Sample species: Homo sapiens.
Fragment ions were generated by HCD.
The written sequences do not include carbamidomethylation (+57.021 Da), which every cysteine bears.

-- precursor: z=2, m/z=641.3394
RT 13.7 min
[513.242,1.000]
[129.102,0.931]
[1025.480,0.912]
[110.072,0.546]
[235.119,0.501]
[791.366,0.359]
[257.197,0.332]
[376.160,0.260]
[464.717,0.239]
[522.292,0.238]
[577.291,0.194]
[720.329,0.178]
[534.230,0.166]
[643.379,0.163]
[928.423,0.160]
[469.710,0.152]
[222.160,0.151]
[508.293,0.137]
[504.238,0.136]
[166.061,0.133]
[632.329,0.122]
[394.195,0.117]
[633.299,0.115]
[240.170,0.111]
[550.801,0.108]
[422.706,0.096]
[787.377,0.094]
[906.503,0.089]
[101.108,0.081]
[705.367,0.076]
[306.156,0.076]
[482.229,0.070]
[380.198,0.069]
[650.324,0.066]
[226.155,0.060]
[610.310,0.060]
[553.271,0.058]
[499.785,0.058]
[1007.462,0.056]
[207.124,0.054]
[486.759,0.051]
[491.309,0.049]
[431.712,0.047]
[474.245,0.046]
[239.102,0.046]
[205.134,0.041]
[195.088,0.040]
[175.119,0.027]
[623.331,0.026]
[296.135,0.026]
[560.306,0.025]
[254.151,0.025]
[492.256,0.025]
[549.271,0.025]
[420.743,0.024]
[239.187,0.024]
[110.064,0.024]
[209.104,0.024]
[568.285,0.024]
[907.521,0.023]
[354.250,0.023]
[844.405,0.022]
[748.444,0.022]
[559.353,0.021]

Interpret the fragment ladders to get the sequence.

The precursor appears at m/z 641.3394 with charge 2+; its neutral mass is 1280.664 Da.

Reading the y ions from the C-terminus, with water plus a proton (19.018) as the start:
y2 239.102: +220.084 = possibly G + Y (order not shown)
y3 376.160: +137.058 = H
y5 534.230: +158.070 = possibly A + S, or G + T (order not shown)
y6 633.299: +99.069 = V
y7 720.329: +87.030 = S
y8 791.366: +71.037 = A
y9 928.423: +137.057 = H
y10 1025.480: +97.057 = P
From the last y ion up to MH+: 256.19 = tentatively K + K

Beginning at a proton (1.007), read the b ions from the N-terminus:
b2 257.197: +256.190 = tentatively K + K
b3 354.250: +97.053 = P
b4 491.309: +137.059 = H
b(n) 748.444: +257.135 = possibly A + W, or E + K, or R + T (order not shown)

Reading, N- to C-terminus: [gap 256.190]PHASV[gap 158.070]H[gap 220.084] (unresolved stretches are given as masses).

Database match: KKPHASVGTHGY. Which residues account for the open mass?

256.190 = KK (calculated 256.190)
158.070 = GT (calculated 158.069)
220.084 = GY (calculated 220.085)
Calculated mass 1280.663 Da; observed 1280.664 Da.

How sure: firm
Fragment annotation:
m/z 513.242: y10 2+
m/z 1025.480: y10
m/z 110.072: immonium H
m/z 235.119: int. PH
m/z 791.366: y8
m/z 257.197: b2
m/z 376.160: y3
m/z 464.717: y9 2+
m/z 522.292: b10 2+
m/z 577.291: y11 2+
m/z 720.329: y7
m/z 534.230: y5
m/z 928.423: y9
m/z 504.238: y10-H2O 2+
m/z 632.329: p-H2O 2+
m/z 633.299: y6
m/z 240.170: b2-NH3
m/z 550.801: b11 2+
m/z 101.108: a1
m/z 306.156: int. PHA
m/z 226.155: int. KP
m/z 1007.462: y10-H2O
m/z 207.124: int. PH-CO
m/z 491.309: b4
m/z 239.102: y2
m/z 195.088: int. HG
m/z 296.135: int. HAS
m/z 492.256: int. PHASV
m/z 239.187: b2-H2O
m/z 209.104: int. HA
m/z 568.285: y11-H2O 2+
m/z 354.250: b3
m/z 748.444: b7